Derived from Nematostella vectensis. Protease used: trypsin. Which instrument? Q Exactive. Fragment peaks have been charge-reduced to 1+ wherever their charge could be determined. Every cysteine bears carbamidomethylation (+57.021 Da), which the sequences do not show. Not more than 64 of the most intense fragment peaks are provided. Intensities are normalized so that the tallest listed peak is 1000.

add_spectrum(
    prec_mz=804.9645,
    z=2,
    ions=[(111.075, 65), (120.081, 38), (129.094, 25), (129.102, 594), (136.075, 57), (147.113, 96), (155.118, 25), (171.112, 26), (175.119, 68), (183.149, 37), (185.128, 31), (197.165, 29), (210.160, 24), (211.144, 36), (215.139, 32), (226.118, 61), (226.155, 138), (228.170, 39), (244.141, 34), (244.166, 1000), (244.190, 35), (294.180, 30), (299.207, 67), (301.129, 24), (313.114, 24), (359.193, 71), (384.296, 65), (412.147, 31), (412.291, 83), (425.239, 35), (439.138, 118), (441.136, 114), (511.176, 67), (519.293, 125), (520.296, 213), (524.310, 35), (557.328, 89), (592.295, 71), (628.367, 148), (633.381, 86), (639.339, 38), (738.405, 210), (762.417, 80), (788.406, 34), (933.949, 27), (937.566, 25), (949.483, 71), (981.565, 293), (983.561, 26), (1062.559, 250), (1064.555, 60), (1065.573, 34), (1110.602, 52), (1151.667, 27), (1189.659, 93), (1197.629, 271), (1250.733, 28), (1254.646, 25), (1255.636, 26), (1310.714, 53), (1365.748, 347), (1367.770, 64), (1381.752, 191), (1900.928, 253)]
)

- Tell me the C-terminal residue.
  Lysine (K)

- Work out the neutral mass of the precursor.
  1607.914 Da, which is the difference m/z − 1.00728 multiplied by 2.

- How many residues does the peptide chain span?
  15 residues long.

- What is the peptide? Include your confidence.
  KVALSEPLVDVVDPK
Assignment confidence: 99%

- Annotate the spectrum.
  y1 = 147.113 | y2 = 244.166 | y3 = 359.193 | y5 = 557.328 | y9 = 981.565 | y10 = 1110.602 | y11 = 1197.629 | y12 = 1310.714 | y13 = 1381.752 | b2 = 228.170 | b3 = 299.207 | b4 = 412.291 | b6 = 628.367 | b9 = 937.566 | b11 = 1151.667 | b12 = 1250.733 | b13 = 1365.748 | y1-18 = 129.102 | y2-18 = 226.155 | b2-18 = 210.160 | b2-17 = 211.144 | a4 = 384.296 | int. VA = 171.112 | int. AL = 185.128 | int. PLVD = 425.239 | int. PLVDV = 524.310

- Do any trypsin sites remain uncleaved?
  The sequence shows 1: after K1.